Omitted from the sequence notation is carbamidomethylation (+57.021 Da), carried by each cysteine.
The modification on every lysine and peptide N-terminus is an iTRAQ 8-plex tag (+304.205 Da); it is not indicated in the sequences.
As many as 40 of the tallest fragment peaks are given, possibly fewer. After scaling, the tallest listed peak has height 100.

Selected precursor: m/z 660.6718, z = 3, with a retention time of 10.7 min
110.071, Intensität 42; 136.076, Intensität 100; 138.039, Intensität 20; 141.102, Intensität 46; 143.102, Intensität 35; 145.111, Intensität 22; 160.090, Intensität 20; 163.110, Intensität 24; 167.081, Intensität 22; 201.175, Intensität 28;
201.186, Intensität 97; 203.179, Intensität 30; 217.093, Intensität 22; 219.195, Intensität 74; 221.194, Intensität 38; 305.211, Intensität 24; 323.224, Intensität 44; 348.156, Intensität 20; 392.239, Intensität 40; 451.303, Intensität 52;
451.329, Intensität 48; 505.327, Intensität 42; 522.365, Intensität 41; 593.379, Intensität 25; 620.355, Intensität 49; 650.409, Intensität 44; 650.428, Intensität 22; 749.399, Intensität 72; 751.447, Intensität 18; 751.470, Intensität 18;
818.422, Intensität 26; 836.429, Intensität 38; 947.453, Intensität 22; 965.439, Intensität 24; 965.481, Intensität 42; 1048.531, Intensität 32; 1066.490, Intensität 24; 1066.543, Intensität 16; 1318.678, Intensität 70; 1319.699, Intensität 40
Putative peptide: SIDESETYTGAAK (0.99)
PTMs: only the fixed ones; Chemical formula: C71[13C]14H138N20[15N]2O31; Precursor error: -18.8 ppm; Explained intensity: 37%; Bond coverage: 9 of 12; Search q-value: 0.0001; Observed mass: 1978.994 Da; Order not fixed by the main ion series: T7-Y8, G10-A11, A12-K13
Fragment ions: 136.076 = imm Y | 305.211 = whole tag | 392.239 = b1 | 505.327 = b2 | 522.365 = y2 | 620.355 = b3 | 650.409 = y4 | 749.399 = b4 | 751.470 = y5 | 818.422 = b5-H2O | 836.429 = b5 | 947.453 = b6-H2O | 965.481 = b6

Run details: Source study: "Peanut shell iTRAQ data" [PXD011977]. Species sampled: Arachis hypogaea. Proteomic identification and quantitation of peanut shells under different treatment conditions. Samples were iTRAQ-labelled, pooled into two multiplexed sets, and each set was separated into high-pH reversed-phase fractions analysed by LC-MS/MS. Sample details: run type: fraction series; material: shell; extract: high-pH reversed-phase peptide fraction; itraq channels: mixed treatment conditions. The digesting enzyme was trypsin. Mass spectrometer: TripleTOF 5600.